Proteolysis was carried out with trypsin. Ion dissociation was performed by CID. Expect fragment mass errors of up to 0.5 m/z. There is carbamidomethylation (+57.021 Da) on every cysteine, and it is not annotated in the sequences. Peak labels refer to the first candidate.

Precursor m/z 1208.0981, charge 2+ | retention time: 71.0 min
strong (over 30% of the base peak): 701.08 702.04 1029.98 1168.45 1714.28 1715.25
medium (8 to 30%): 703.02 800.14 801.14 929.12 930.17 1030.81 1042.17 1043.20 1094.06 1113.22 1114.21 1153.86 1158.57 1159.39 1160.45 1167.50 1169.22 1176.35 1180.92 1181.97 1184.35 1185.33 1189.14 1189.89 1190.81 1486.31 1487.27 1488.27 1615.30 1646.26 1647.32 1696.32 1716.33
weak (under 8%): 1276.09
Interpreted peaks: y6 = 701.08; y7 = 800.14; y9 = 1042.17; y10 = 1113.22; y18^2 = 1029.98; b15 = 1615.30; b9 or y8 = 929.12; b14 or y13 = 1486.31; y6 13C = 702.04; y7 13C = 801.14; y10 13C = 1114.21
Best match: SPTAPDLSCPLYAIEVPSEVNR 90%
PTMs: only the fixed ones; Formula: C105H167N27O36S; Error: +1.2 ppm; Bonds covered: 5 of 21; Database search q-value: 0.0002; Observed mass: 2414.182 Da